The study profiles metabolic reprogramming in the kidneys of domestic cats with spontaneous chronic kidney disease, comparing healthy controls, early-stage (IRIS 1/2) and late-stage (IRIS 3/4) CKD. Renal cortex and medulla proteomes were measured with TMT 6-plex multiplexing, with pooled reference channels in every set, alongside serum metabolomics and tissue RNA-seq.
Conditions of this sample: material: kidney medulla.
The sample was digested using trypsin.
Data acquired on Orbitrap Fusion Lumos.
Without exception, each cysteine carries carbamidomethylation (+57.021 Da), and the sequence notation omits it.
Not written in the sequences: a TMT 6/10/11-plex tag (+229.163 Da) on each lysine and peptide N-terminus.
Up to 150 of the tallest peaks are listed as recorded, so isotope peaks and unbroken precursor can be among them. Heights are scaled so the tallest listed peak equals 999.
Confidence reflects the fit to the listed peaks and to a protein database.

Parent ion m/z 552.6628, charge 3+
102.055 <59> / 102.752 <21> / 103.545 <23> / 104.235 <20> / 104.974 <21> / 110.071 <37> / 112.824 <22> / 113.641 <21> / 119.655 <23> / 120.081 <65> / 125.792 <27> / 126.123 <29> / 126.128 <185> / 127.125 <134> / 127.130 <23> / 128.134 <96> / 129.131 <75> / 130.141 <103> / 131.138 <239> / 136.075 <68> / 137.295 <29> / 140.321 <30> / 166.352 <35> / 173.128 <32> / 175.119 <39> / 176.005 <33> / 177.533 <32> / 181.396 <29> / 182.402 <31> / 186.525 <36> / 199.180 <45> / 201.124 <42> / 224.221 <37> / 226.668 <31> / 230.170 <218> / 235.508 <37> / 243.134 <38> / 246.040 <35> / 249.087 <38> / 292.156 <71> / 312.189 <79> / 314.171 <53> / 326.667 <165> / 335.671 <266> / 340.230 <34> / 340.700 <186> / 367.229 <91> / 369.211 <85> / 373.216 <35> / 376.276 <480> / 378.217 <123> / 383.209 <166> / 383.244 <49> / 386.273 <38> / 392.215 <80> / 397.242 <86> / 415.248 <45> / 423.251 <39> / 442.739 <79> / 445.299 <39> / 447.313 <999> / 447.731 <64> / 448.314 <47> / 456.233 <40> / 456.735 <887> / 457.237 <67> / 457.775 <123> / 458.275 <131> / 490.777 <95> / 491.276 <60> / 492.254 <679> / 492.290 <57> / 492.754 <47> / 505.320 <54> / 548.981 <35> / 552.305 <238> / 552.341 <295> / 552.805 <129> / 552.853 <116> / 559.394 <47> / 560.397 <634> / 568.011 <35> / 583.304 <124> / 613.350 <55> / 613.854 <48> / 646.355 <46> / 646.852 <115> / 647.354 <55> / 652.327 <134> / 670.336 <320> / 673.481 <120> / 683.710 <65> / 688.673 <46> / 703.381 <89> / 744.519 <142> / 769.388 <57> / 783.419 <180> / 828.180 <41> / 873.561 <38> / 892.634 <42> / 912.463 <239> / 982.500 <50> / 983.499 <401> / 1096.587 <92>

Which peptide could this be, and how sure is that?
HSESLEALLAK
Assignment confidence: 0.99

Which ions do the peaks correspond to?
102.06  immonium E
110.07  immonium H
126.12  reporter
126.13  reporter
127.13  reporter
127.13  reporter
128.13  reporter
129.13  reporter
130.14  reporter
131.14  reporter
173.13  int SL-CO
201.12  int SL
230.17  whole tag
243.13  int LE
292.16  b3++
314.17  int LEA
326.67  b4-H2O++
335.67  b4++
367.23  b1
376.28  y1
383.21  b5-H2O++
392.22  b5++
447.31  y2
447.73  b6-H2O++
448.31  y2 iso1
456.74  b6++
457.24  b6++ iso1
492.25  b7++
492.75  b7++ iso1
560.40  y3
583.30  b3
652.33  b4-H2O
670.34  b4
673.48  y4
744.52  y5
783.42  b5
873.56  y6
912.46  b6
983.50  b7
1096.59  b8

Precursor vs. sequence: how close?
The expected m/z is 552.6626, making the error +0.4 ppm.

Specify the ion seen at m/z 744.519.
The peak at m/z 744.519 is y5: the last 5 residues (ALLAK), charge 1+.